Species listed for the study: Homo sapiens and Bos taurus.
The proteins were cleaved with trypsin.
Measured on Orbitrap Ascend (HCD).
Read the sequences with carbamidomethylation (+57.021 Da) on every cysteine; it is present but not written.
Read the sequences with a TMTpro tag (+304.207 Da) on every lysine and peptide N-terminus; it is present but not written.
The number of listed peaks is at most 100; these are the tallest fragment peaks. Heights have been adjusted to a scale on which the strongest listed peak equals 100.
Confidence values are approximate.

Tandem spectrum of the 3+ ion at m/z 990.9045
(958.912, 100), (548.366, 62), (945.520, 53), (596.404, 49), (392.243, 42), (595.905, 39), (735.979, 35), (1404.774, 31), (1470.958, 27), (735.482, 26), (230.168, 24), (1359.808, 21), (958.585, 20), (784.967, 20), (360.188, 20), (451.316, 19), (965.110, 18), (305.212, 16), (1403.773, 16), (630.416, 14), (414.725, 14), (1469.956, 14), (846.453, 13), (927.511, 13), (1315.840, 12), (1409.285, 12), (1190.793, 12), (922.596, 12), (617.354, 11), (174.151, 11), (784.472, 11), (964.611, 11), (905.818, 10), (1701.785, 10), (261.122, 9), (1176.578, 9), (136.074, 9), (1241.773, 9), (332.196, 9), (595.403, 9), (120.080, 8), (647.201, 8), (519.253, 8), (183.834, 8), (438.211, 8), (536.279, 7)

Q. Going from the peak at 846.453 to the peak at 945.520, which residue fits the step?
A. The residue mass of valine (V) is 99.068, which matches the gap of 99.067.

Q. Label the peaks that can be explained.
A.
451.316 y1+
548.366 y2+
1190.793 y5+
595.905 y5++
784.472 y8++
392.243 b1+
617.354 b3+
846.453 b5+
945.520 b6+
1403.773 b10+
630.416 y6-H3PO4++
1469.956 y8-H3PO4+
735.482 y8-H3PO4++
964.611 y12-H3PO4++
927.511 b6-H2O+
360.188 internal VPY
136.074 Y immonium
305.212 tag ion
596.404 y5++ isotope
735.979 y8-H3PO4++ isotope
784.967 y8++ isotope
965.110 y12-H3PO4++ isotope

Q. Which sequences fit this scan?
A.
1) SPQQTVPYVVPLS[Phospho]PKLPK | confident

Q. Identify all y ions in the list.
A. y1, y2, y5 and y8.

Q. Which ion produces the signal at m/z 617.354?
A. m/z 617.354 is identified as b3+, representing the first 3 residues (SPQ), charge 1+.

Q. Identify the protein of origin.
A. Sex comb on midleg-like protein 2 (SCML2, Q9UQR0, Homo sapiens), residues 499 to 516.